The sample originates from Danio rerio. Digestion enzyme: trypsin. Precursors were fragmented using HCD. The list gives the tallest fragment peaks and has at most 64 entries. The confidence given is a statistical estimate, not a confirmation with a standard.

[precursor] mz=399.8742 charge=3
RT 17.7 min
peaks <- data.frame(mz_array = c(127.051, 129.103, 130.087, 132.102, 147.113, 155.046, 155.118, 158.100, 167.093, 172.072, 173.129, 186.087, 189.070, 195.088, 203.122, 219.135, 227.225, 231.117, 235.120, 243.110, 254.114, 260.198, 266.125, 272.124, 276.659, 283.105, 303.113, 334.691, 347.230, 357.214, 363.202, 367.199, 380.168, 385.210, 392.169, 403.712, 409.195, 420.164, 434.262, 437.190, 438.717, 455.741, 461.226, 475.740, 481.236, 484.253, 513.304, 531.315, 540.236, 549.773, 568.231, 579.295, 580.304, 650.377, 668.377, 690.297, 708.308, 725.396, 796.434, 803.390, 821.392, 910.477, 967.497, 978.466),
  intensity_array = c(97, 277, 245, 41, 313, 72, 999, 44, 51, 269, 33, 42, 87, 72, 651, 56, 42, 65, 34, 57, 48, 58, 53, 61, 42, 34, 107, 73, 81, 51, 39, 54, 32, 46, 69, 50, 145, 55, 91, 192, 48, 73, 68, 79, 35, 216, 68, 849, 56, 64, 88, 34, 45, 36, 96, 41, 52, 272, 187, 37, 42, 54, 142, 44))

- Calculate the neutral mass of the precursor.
  1196.601 Da = 3 × (m/z − 1.00728).

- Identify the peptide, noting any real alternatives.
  {"VMGNAGHPSSLK": 0.99}

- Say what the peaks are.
  129.103  y1-H2O
130.087  y1-NH3
147.113  y1
167.093  int GH-CO
172.072  int GN
186.087  int NA
189.070  int MG
195.088  int GH
203.122  a2
231.117  b2
235.120  int HP
243.110  int GNA
254.114  int PSS-H2O
260.198  y2
266.125  int AGH
272.124  int PSS
303.113  int MGN
334.691  y6²⁺
347.230  y3
363.202  y7²⁺
380.168  int NAGH
385.210  int PSSL
434.262  y4
455.741  y9²⁺
475.740  y10-NH3²⁺
484.253  y10²⁺
513.304  y5-H2O
531.315  y5
549.773  y11²⁺
668.377  y6
725.396  y7
796.434  y8
910.477  y9
967.497  y10